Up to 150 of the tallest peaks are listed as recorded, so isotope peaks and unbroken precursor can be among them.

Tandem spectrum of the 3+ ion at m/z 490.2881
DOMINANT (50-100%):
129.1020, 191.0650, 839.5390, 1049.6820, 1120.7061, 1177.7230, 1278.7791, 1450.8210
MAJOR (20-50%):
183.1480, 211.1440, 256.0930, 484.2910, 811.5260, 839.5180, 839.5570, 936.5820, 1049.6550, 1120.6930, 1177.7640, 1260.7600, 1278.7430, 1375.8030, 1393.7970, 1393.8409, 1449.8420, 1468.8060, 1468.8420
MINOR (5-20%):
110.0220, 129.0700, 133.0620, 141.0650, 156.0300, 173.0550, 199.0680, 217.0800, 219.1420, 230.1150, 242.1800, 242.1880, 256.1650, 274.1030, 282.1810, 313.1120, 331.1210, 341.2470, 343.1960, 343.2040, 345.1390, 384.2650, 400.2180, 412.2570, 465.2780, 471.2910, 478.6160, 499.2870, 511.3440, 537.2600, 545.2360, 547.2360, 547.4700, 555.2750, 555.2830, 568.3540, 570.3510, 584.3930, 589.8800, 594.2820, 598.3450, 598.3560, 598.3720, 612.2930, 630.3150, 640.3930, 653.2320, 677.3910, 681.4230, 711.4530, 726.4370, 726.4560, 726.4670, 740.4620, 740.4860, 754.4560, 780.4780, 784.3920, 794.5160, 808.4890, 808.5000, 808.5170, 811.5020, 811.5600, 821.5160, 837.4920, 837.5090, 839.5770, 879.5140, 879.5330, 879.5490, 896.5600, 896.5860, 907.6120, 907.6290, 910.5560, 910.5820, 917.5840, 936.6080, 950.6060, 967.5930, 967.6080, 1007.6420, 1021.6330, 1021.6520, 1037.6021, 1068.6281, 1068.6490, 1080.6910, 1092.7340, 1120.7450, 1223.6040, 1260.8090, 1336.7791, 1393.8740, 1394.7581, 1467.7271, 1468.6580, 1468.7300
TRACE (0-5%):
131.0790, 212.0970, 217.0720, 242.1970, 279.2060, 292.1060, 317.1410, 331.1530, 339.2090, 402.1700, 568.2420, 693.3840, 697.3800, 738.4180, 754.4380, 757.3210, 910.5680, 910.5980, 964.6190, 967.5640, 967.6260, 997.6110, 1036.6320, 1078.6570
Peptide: IKVDKGVVPLAGTDG - fairly high
PTMs: none; Matched intensity: 34%; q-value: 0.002; Protein match: Fructose-bisphosphate aldolase C (ALDOC, P09972); Precursor neutral mass: 1467.842 Da; Residues the ladder does not order: I1-K2, V3-V7
Annotation:
mz,ion
191.0650,y2+
630.3150,y7+
242.1880,b2+
740.4620,b7+
839.5390,b8+
936.5820,b9+
1049.6820,b10+
1120.7061,b11+
1177.7230,b12+
1278.7791,b13+
1393.7970,b14+
173.0550,y2-H2O+
274.1030,y3-H2O+
331.1210,y4-H2O+
612.2930,y7-H2O+
821.5160,b8-H2O+
1260.7600,b13-H2O+
1375.8030,b14-H2O+
1468.8420,precursor+
230.1150,int AGT
256.1650,int GVV
282.1810,int PLA
343.1960,int KVD
345.1390,int AGTD
400.2180,int VDKG
471.2910,int KVDK
555.2750,int PLAGTD

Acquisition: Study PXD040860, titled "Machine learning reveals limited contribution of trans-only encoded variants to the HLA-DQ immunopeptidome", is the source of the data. The sample was prepared from Homo sapiens. The sample: run type: fraction series; strain: IHW09090; material: HLA-homozygous B lymphoblastoid cells; medium: RPMI with 15% fetal bovine serum and sodium pyruvate; extract: HLA-DQ-bound peptides (SPVL3 antibody affinity eluate); fraction: RP-HPLC fraction 19. The peptides were analyzed without enzymatic digestion. Data acquired on TripleTOF 5600.